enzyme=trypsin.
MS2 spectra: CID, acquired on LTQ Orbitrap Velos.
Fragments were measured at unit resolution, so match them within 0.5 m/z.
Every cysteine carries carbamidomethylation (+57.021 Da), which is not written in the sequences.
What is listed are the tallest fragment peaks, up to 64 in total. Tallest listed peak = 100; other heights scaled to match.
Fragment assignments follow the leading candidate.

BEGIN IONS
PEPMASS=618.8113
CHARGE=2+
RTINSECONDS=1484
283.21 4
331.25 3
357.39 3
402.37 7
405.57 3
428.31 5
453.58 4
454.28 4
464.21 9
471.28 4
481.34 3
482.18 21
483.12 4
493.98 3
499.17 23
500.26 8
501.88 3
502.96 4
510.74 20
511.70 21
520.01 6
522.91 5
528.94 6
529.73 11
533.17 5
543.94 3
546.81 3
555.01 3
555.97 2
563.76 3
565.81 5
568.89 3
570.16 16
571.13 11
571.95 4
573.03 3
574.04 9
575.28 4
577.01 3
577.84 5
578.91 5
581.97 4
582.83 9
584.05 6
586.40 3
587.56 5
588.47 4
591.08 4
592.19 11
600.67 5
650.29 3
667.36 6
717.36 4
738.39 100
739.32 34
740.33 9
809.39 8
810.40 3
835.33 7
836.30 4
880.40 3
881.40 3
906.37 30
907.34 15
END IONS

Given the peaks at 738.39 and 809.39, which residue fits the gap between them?
With a residue mass of 71.04, alanine (A) matches the gap of 71.00.

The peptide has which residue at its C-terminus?
Lysine (K).

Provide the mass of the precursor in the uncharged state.
1235.608 Da. Working: subtract the proton mass 1.00728 from the m/z, then multiply by 2.

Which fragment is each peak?
570.16 (y6) | 738.39 (y8) | 809.39 (y9) | 906.37 (y10) | 510.74 (y11²⁺) | 499.17 (b5) | 667.36 (b7) | 835.33 (b9) | 482.18 (b5-NH3) | 650.29 (b7-NH3) | 483.12 (b5-NH3 isotope) | 500.26 (b5 isotope) | 739.32 (y8 isotope) | 810.40 (y9 isotope) | 836.30 (b9 isotope) | 907.34 (y10 isotope)

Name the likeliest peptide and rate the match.
TDNPAPAPAPSAK
Chance of being right: 0.99